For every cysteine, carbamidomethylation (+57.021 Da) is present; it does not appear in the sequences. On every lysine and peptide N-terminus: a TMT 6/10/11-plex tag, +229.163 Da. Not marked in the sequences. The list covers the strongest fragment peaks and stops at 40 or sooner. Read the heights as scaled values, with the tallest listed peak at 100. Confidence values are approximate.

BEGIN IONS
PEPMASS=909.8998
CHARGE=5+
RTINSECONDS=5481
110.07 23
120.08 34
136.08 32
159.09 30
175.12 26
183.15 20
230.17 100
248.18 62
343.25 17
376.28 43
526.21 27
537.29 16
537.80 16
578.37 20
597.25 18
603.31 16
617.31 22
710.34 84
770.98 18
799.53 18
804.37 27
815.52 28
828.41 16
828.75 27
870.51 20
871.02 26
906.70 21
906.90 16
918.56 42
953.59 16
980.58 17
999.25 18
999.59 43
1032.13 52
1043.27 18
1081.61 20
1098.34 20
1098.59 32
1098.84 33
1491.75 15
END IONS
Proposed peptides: {"SRETVAAECADMGWGQFKPLLAEAAIEALRPIQTK": "good, 90%"}
Modified residues: only the fixed ones
Formula: C193[13C]12H333N50[15N]3O58S2
Calculated monoisotopic mass: 4544.4492 Da
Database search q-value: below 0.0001
Order taken from the database: S1-E8, A10-D11, W14-K18, P19-L21, A22-E27, A28-R30, P31-T34
Peak labels: imm F (120.08) | imm W (159.09) | tag ion (230.17) | y1 (376.28) | b8 2+ (537.29) | b8 2+ 13C (537.80) | y8 2+ (578.37) | b9 2+ (617.31) | b11 2+ (710.34) | b13 2+ (804.37) | y5 (815.52) | b18 3+ (828.41) | b18 3+ 13C (828.75) | y14 2+ (870.51) | y14 2+ 13C (871.02) | y23 3+ (999.25) | y23 3+ 13C (999.59) | y17 2+ (1032.13)

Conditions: Species of origin: Synechococcus elongatus PCC 7942 = FACHB-805. Experimental condition: strain: PCC 7942; method: TMT labelling, nanoLC-MS/MS Q Exactive HF-X, HCD DDA; mixed conditions: uninduced, 2 h induced, 4 h induced degron system (3 replicates each). Digested with trypsin.